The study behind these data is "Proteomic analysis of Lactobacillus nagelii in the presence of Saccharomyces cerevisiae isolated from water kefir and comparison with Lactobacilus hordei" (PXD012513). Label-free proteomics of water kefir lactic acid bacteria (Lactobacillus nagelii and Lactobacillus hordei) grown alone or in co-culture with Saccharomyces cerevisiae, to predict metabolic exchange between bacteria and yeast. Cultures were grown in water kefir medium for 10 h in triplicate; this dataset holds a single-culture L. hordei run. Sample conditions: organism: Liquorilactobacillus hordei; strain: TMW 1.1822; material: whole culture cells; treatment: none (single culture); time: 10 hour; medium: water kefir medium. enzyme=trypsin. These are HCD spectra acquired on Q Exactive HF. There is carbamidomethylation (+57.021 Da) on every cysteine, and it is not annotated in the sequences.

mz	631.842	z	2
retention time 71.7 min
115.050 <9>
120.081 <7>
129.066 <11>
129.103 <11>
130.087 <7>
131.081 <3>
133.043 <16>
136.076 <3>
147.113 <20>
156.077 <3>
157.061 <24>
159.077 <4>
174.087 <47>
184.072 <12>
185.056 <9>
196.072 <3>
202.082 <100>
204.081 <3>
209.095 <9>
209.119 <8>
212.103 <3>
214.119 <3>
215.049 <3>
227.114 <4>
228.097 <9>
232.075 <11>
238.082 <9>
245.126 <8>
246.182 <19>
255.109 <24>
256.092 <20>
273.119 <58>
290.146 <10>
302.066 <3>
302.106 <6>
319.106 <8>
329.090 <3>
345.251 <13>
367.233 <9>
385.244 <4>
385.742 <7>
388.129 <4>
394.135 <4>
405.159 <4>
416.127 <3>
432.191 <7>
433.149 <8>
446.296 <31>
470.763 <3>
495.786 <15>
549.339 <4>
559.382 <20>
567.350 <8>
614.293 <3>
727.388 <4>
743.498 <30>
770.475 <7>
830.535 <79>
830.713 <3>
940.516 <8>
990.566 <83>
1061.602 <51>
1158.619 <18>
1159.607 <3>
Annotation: b2 (202.082), y9 (990.566), y8 (830.535), b3 (273.119), y10 (1061.602), a2 (174.087), y4 (446.296), y7 (743.498), b3-H2O (255.109), y1 (147.113), y5 (559.382), b3-NH3 (256.092), y2 (246.182), immonium C(cam) (133.043), y9++ (495.786), y3 (345.251), b2-H2O (184.072), internal AC (232.075), y1-H2O (129.103), b2-NH3 (185.056), b4 (433.149), internal SAC (319.106), a3 (245.126), y1-NH3 (130.087), internal ACSI (432.191), internal SA (159.077), internal SIAL (385.244), internal AC-CO (204.081), internal SA-CO (131.081), b4-NH3 (416.127)
Ranked matches:
1. NSACSIALTVVK - confident
Intensity explained: 77%
Backbone bonds with an ion: 9 of 11
From protein: DNA polymerase III polC-type (BSQ49_08625, A0A3Q8C9X3)
Measured neutral mass: 1261.669 Da
Order not shown by the fragments: N1-S2, I6-A7